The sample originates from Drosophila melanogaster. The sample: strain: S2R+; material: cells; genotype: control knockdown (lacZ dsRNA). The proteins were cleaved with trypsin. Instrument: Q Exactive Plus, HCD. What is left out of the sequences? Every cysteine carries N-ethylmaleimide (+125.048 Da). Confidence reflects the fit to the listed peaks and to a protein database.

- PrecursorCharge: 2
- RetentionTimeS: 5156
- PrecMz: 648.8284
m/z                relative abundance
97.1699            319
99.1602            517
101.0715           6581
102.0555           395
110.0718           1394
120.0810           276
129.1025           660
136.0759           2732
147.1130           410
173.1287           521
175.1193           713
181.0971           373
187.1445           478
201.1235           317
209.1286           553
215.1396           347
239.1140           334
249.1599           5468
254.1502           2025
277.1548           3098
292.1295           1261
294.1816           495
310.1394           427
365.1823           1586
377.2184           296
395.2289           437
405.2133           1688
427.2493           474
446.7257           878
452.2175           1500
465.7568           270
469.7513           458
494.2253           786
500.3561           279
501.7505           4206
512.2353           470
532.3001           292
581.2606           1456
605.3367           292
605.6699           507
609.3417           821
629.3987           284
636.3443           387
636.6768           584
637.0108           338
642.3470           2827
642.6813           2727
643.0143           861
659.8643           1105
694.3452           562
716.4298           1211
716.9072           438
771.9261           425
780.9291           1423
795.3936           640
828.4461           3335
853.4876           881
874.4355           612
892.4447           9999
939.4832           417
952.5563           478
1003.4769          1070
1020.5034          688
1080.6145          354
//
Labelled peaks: 147.11 is y1 +K; 365.18 is y3 +M[+15.9949]A; 452.22 is y4 +S; 581.26 is y5 +E; 694.35 is y6 +L; 795.39 is y7 +T; 892.44 is y8 +P; 446.73 is y8^2; 1020.50 is y9 +Q; 277.15 is b2 +LY; 405.21 is b3 +Q; 129.10 is y1-H2O; 201.12 is y2-NH3; 828.45 is y8-CH4SO; 874.44 is y8-H2O; 1003.48 is y9-NH3; 501.75 is y9-H2O^2; 249.16 is a2; 377.22 is a3; 187.14 is TL-CO internal; 215.14 is TL internal; 292.13 is YQ internal; 101.07 is immonium Q; 102.06 is immonium E; 136.08 is immonium Y
Interpretation: LYQPTLESM[+15.9949]AK
Confidence: almost certain
Not ruled out: none close
Modified residues: oxidation on M9 | Precursor error: -0.7 ppm | Matched intensity: 64% | Backbone bonds with an ion: 8 of 10 | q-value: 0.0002 | Observed mass: 1295.642 Da | Order not shown by the fragments: L1-Y2, M9-A10